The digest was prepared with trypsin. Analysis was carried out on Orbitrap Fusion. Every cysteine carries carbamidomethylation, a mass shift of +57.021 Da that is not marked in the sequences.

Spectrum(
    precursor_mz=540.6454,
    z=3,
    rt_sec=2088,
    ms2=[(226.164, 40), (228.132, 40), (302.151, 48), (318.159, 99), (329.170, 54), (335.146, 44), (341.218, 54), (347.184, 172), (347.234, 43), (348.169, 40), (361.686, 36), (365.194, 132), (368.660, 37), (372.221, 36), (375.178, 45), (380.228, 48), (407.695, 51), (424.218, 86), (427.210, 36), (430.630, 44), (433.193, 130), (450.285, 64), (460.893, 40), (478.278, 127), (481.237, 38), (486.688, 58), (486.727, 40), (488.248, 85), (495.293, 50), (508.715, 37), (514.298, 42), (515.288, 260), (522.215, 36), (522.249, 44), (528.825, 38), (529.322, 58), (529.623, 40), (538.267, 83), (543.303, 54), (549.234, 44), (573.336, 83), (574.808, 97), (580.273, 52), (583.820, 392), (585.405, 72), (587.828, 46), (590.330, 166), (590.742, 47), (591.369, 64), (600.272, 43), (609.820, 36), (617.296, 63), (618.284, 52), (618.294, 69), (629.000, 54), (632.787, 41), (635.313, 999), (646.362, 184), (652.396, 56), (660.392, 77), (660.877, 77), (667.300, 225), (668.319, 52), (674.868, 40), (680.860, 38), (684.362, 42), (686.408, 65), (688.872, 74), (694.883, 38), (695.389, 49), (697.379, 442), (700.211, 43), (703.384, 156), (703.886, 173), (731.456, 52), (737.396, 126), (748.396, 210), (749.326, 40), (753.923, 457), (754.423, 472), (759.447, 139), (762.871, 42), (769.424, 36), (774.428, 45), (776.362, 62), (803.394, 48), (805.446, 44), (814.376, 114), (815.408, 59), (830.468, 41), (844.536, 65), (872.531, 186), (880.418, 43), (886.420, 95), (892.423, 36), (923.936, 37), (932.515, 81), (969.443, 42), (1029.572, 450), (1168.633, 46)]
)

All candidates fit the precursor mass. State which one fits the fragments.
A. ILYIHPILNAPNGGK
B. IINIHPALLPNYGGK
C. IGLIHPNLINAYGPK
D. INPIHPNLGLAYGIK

B, peptide IINIHPALLPNYGGK.

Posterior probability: 99%
Identified fragments:
635.313,y6
754.423,y14 2+ isotope
753.923,y14 2+
1029.572,y10
697.379,y13 2+
583.820,y11 2+
515.288,y10 2+
748.396,y7
872.531,b8
759.447,b7
365.194,internal NIH
478.278,internal INIH
318.159,y6 2+
424.218,y4
488.248,internal LPNY
538.267,y5
932.515,y9
688.872,y13-NH3 2+
844.536,a8
341.218,b3
731.456,a7
618.284,y6-NH3
380.228,b7 2+
228.132,internal IN